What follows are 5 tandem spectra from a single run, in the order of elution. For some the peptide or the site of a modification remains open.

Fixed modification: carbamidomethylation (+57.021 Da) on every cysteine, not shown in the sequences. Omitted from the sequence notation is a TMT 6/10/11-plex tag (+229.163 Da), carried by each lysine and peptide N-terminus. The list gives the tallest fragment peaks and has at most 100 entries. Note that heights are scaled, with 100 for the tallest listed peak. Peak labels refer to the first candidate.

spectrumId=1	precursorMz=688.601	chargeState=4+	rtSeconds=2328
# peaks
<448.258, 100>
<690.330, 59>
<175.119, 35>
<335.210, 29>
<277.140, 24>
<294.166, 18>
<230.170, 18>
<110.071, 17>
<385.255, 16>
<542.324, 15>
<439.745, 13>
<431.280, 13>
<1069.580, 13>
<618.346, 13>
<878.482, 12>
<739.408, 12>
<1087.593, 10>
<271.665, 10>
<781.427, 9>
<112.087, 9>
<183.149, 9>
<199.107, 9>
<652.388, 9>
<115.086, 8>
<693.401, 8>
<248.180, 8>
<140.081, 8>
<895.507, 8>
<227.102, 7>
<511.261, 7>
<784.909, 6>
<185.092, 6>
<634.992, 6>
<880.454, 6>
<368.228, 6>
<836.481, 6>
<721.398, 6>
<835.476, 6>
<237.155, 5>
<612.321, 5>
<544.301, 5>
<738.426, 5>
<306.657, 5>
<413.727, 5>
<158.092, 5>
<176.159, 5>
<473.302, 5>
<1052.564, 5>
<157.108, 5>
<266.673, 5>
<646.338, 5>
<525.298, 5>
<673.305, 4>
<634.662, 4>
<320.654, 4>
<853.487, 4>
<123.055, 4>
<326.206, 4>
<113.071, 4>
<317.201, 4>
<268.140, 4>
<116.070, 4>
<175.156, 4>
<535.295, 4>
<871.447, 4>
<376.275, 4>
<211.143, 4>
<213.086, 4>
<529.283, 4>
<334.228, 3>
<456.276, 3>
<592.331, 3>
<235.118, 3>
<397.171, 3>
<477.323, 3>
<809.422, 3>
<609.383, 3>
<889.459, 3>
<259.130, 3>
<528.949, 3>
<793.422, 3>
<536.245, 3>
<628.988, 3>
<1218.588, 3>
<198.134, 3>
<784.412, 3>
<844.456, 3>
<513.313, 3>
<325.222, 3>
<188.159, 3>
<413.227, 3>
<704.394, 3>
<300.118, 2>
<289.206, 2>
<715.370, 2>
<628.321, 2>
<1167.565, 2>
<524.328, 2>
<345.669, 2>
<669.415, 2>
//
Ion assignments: 110.071 -> Imm-H, 112.087 -> Imm-R-NH3, 157.108 -> y(1)-H2O+, 158.092 -> y(1)-NH3+, 175.119 -> y(1)+, 183.149 -> internal PI-CO, 185.092 -> internal PS, 199.107 -> internal PE-CO, 211.143 -> internal PI, 213.086 -> internal PD, 227.102 -> internal PE, 230.170 -> cleaved tag, 237.155 -> b(2)++, 271.665 -> b(3)-H3PO4++, 289.206 -> a(1)+, 294.166 -> internal HR, 300.118 -> internal SPD, 317.201 -> b(1)+, 320.654 -> b(3)++, 335.210 -> y(5)++, 368.228 -> y(3)-NH3+, 385.255 -> y(3)+, 397.171 -> internal PSPD, 439.745 -> y(7)-NH3++, 448.258 -> y(7)++, 456.276 -> b(2)-NH3+, 473.302 -> b(2)+, 511.261 -> internal PEQR, 524.328 -> y(4)-NH3+, 528.949 -> y(13)+++, 529.283 -> y(13)+++ iso1, 542.324 -> b(3)-H3PO4+, 646.338 -> y(11)++, 652.388 -> y(5)-NH3+, 669.415 -> y(5)+, 721.398 -> internal PEQRPL, 781.427 -> y(6)-NH3+, 784.412 -> y(13)-NH3++, 784.909 -> y(13)-NH3++ iso1, 878.482 -> y(7)-NH3+, 895.507 -> y(7)+
Putative peptide: SRS[+79.9663]PITTNHRPSPDPEQRPLR via the M+1 peak
Conf.: 85%
Formula: C110[13C]4H190N38[15N]O38P | Intensity explained: 55% | Precursor neutral mass: 2750.375 Da (M+1 peak)

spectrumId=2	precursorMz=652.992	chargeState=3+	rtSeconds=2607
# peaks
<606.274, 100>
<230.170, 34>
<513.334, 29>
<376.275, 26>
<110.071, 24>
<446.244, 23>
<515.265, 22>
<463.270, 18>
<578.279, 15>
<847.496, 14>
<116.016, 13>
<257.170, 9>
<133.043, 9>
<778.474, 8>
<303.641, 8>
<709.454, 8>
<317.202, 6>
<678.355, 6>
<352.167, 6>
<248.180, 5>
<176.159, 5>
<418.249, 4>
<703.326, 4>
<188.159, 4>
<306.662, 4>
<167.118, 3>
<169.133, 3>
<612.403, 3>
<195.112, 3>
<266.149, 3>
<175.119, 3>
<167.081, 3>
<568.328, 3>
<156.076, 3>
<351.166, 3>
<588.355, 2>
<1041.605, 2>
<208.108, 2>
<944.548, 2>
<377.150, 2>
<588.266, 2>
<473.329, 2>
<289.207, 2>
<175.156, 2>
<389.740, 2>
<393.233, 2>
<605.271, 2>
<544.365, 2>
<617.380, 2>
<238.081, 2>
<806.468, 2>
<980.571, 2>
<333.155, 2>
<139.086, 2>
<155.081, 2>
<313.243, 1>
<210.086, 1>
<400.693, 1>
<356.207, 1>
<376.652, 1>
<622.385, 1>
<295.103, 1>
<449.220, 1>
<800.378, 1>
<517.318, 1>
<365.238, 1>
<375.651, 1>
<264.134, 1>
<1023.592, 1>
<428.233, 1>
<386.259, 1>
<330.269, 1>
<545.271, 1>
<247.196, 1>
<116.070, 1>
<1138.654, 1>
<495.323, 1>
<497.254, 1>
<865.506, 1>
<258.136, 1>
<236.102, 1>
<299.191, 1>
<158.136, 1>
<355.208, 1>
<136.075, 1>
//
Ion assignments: 110.071 -> Imm-H, 133.043 -> Imm-C(cam), 167.118 -> internal PP-CO, 195.112 -> internal PP, 230.170 -> cleaved tag, 257.170 -> y(2)++, 289.207 -> a(1)+, 317.202 -> b(1)+, 376.275 -> y(1)+, 389.740 -> y(5)-H3PO4++, 418.249 -> a(2)+, 428.233 -> b(2)-H2O+, 446.244 -> b(2)+, 495.323 -> y(2)-H2O+, 513.334 -> y(2)+, 578.279 -> a(3)+, 588.266 -> b(3)-H2O+, 606.274 -> b(3)+, 612.403 -> y(3)+, 703.326 -> b(4)+, 709.454 -> y(4)+, 778.474 -> y(5)-H3PO4+, 800.378 -> b(5)+, 865.506 -> y(6)-H3PO4+
Putative peptide: SECPPPPSS[+79.9663]PVHK
Conf.: 98%
Formula: C77[13C]8H136N19[15N]2O27PS | Intensity explained: 63% | Precursor neutral mass: 1955.954 Da

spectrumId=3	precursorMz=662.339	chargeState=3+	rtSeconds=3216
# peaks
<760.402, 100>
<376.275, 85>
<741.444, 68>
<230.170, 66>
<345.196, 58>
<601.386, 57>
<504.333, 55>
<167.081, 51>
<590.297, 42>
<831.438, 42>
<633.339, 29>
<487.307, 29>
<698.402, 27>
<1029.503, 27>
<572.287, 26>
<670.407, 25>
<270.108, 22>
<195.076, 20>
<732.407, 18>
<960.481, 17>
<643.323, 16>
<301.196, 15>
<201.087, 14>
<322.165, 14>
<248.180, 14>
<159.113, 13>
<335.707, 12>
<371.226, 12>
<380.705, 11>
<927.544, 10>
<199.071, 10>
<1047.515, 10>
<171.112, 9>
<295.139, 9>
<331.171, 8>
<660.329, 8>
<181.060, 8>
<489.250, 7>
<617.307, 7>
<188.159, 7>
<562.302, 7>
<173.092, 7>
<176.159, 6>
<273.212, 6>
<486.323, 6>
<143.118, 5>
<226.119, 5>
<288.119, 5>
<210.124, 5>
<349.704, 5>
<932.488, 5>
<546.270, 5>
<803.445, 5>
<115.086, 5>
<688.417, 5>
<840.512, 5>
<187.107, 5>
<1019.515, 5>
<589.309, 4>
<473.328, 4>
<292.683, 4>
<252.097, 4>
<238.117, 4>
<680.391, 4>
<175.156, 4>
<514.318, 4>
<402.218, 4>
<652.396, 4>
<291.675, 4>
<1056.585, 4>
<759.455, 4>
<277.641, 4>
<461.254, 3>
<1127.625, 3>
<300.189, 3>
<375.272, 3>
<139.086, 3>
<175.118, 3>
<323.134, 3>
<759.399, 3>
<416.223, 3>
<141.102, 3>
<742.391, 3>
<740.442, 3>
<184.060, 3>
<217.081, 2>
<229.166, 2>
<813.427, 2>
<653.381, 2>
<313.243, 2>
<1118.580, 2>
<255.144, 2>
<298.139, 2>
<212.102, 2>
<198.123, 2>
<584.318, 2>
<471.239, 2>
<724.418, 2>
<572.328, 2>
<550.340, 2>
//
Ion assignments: 143.118 -> internal AV-CO, 171.112 -> internal AV, 173.092 -> internal TA, 198.123 -> internal PQ-CO, 201.087 -> internal AE, 226.119 -> internal PQ, 230.170 -> cleaved tag, 292.683 -> y(3)-NH3++, 301.196 -> y(3)++, 335.707 -> y(4)-H2O++, 345.196 -> b(1)+, 371.226 -> y(5)-H2O++, 376.275 -> y(1)+, 402.218 -> b(2)+, 461.254 -> a(3)+, 471.239 -> b(3)-H2O+, 486.323 -> y(2)-H2O+, 487.307 -> y(2)-NH3+, 489.250 -> b(3)+, 504.333 -> y(2)+, 562.302 -> a(4)+, 572.287 -> b(4)-H2O+, 590.297 -> b(4)+, 601.386 -> y(3)+, 643.323 -> b(5)-H2O+, 670.407 -> y(4)-H2O+, 688.417 -> y(4)+, 732.407 -> a(6)+, 741.444 -> y(5)-H2O+, 742.391 -> b(6)-H2O+, 759.455 -> y(5)+, 760.402 -> b(6)+, 803.445 -> a(7)+, 813.427 -> b(7)-H2O+, 831.438 -> b(7)+, 840.512 -> y(6)-H2O+, 927.544 -> y(7)-H3PO4+, 932.488 -> a(8)+, 960.481 -> b(8)+, 1029.503 -> b(9)-H3PO4+, 1056.585 -> y(8)-H3PO4+, 1127.625 -> y(9)-H3PO4+
Putative peptide: N[+0.9840]GSTAVAES[+79.9663]VASPQK
Conf.: 90%
Formula: C75[13C]8H140N19[15N]2O32P | Intensity explained: 68% | Precursor neutral mass: 1983.995 Da

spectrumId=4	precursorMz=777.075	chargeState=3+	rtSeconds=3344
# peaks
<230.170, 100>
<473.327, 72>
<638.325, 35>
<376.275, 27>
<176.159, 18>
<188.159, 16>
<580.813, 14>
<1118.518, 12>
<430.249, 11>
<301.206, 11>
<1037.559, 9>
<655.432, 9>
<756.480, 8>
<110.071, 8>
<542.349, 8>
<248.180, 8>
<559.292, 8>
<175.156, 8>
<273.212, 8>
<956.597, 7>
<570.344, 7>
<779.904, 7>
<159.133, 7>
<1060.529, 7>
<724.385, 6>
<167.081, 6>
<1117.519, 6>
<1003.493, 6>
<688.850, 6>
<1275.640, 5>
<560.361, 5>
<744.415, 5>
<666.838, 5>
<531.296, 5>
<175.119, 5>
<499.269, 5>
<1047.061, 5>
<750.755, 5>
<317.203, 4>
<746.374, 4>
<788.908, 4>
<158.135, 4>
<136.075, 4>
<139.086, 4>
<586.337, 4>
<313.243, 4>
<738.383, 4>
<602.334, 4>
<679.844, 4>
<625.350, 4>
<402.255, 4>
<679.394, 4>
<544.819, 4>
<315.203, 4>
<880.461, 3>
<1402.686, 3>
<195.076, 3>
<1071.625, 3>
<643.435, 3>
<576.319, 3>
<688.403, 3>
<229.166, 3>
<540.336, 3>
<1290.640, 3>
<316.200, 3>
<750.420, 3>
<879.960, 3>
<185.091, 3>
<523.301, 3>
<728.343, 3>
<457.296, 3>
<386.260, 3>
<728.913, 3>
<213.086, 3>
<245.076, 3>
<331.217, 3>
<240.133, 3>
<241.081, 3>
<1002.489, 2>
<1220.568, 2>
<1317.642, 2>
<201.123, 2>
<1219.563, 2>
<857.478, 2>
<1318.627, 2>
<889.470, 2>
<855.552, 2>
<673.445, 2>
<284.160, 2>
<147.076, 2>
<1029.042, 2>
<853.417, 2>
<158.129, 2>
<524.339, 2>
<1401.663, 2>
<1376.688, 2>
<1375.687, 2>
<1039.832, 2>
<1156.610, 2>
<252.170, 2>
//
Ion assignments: 167.081 -> internal SP-H2O, 185.091 -> internal SP, 201.123 -> internal VT, 230.170 -> cleaved tag, 245.076 -> internal EN[+0.9840], 273.212 -> a(1)+, 301.206 -> b(1)+, 376.275 -> y(1)+, 402.255 -> a(2)+, 430.249 -> b(2)+, 473.327 -> y(2)+, 523.301 -> b(5)++, 531.296 -> a(3)+, 542.349 -> y(3)-H2O+, 559.292 -> b(3)+, 560.361 -> y(3)+, 580.813 -> b(6)++, 602.334 -> internal KEN[+0.9840], 638.325 -> b(7)++, 655.432 -> y(4)-H2O+, 673.445 -> y(4)+, 679.844 -> b(8)-H3PO4++, 744.415 -> precursor-H3PO4+++, 756.480 -> y(5)-H2O+, 779.904 -> b(10)-H3PO4++, 855.552 -> y(6)-H2O+, 879.960 -> b(12)-H3PO4++, 880.461 -> b(12)-H3PO4++ iso1, 956.597 -> y(7)-H3PO4+, 1071.625 -> y(8)-H3PO4+, 1275.640 -> b(7)+
Putative peptide: AEEKEN[+0.9840]DT[+79.9663]VTISPK
Conf.: 90%
Formula: C89[13C]12H169N19[15N]3O37P | Intensity explained: 57% | Precursor neutral mass: 2328.203 Da

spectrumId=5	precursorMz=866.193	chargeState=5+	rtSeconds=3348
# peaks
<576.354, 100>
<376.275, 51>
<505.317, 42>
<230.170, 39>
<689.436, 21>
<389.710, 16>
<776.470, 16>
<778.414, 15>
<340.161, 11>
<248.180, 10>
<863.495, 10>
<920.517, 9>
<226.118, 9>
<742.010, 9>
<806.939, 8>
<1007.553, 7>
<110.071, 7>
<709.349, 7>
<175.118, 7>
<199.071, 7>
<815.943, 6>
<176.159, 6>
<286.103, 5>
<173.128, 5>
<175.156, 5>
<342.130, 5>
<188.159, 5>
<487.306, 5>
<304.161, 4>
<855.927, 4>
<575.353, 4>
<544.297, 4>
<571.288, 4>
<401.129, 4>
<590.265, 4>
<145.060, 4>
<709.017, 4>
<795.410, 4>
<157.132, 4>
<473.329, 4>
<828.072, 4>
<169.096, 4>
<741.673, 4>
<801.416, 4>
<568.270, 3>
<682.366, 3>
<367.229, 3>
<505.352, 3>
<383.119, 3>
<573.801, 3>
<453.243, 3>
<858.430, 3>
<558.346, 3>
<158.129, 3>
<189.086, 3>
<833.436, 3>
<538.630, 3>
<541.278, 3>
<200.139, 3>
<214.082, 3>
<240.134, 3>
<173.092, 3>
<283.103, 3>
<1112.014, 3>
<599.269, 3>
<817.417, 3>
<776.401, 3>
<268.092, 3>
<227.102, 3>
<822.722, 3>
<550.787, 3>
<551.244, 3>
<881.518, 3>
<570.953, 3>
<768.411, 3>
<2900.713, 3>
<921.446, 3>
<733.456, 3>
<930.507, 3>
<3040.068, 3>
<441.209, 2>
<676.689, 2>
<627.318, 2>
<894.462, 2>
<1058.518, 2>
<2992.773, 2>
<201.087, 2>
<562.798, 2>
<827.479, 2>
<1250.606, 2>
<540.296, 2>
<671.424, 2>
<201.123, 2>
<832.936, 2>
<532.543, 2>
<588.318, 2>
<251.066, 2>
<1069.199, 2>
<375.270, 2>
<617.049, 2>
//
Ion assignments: 110.071 -> Imm-H, 145.060 -> internal SG, 169.096 -> internal PA, 173.092 -> internal AE-CO, 173.128 -> internal SI-CO, 201.087 -> internal AE, 201.123 -> internal SI, 226.118 -> internal PQ, 230.170 -> cleaved tag, 340.161 -> internal PQN, 367.229 -> b(1)+, 376.275 -> y(1)+, 389.710 -> b(5)-H3PO4++, 441.209 -> internal TPQN, 453.243 -> internal PQNL, 487.306 -> y(2)-H2O+, 505.317 -> y(2)+, 558.346 -> y(3)-H2O+, 568.270 -> internal PQNLD, 576.354 -> y(3)+, 590.265 -> b(8)-H2O++, 599.269 -> b(8)++, 671.424 -> y(4)-H2O+, 689.436 -> y(4)+, 776.470 -> y(5)+, 778.414 -> b(5)-H3PO4+, 815.943 -> b(11)-H3PO4++, 855.927 -> b(11)-H2O++, 863.495 -> y(6)+, 920.517 -> y(7)+, 1007.553 -> y(8)+, 1250.606 -> b(18)++
Putative peptide: HERGS[+79.9663]PSHSKSPAYTPQNLDS[+79.9663]ES[+79.9663]ESGSSIAEK
Conf.: 20%
Lower-ranked matches: HERGS[+79.9663]PSHSKS[+79.9663]PAYTPQNLDS[+79.9663]ESESGSSIAEK, probability 15%; HERGS[+79.9663]PSHSKSPAYT[+79.9663]PQNLDS[+79.9663]ESESGSSIAEK, probability 10%; HERGS[+79.9663]PSHSKS[+79.9663]PAYTPQNLDSES[+79.9663]ESGSSIAEK, probability 10%
Precursor neutral mass: 4325.929 Da

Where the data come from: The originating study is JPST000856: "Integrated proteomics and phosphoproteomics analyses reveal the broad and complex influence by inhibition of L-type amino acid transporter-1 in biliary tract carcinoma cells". The biological material was derived from Homo sapiens. Sample details: strain: KKU-100; material: biliary tract cancer cells; extract: IMAC phosphopeptide enrichment. The sample was digested using trypsin. Instrument = Q Exactive.